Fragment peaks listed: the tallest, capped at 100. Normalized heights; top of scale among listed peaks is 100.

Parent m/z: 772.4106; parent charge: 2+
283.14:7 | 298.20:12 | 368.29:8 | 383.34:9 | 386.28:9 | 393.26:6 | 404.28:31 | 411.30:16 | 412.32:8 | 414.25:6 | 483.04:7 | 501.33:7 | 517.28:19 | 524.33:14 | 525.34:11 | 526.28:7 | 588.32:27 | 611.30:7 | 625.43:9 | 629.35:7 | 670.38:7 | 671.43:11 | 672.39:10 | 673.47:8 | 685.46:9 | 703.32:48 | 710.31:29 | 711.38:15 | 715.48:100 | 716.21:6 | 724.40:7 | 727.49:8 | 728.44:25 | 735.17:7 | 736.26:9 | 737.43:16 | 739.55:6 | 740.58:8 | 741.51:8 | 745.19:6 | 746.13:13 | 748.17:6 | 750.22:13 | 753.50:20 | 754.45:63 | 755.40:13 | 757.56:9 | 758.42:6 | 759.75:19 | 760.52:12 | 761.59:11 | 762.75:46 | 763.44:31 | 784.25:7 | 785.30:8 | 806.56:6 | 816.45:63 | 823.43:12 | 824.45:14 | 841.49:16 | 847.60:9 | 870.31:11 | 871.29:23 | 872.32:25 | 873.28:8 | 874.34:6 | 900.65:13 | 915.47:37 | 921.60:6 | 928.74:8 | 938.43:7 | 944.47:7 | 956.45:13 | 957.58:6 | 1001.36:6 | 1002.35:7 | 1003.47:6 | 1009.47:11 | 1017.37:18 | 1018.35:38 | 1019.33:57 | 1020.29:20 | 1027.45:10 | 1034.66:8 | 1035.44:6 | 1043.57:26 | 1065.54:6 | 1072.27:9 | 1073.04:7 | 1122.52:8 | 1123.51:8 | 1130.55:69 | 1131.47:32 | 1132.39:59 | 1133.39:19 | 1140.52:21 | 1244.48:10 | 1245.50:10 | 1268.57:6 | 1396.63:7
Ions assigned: 404.28: y3 +QTR, 517.28: y4 +I, 588.32: y5 +A, 703.32: y6 +D, 816.45: y7 +L, 915.47: y8 +V, 1043.57: y9 +Q, 1130.55: y10 +S, 414.25: b4, 501.33: b5 +S, 629.35: b6 +Q, 728.44: b7 +V, 841.49: b8 +L, 956.45: b9 +D, 1027.45: b10 +A, 1140.52: b11 +I, 1268.57: b12 +Q, 670.38: y12-H2O++, 1396.63: y13-H2O, 283.14: b3-H2O, 483.04: b5-H2O, 611.30: b6-H2O, 710.31: b7-H2O, 823.43: b8-H2O, 824.45: b8-NH3, 938.43: b9-H2O, 1009.47: b10-H2O, 1122.52: b11-H2O, 386.28: y3-H2O or a4, 763.44: precursor-H2O++, 711.38: b7-H2O isotope, 957.58: b9 isotope, 1131.47: y10 isotope
Sequences that fit: {"EGNISQVLDAIQTR": 0.99}
Chemical formula: C64H110N20O24
Calculated mass: 1542.8002 Da
Matched intensity: 39%
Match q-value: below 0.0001
Measured neutral mass: 1542.807 Da
Order not shown by the fragments: E1-I4, T13-R14

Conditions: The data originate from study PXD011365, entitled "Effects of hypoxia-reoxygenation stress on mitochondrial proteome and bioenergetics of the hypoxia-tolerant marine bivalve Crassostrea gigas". Source organism: Magallana gigas. Sample conditions: material: gill mitochondria; extract: phosphoprotein-enriched mitochondrial proteins. Enzymatic digestion was performed using trypsin. Fragment tolerance: 0.5 m/z.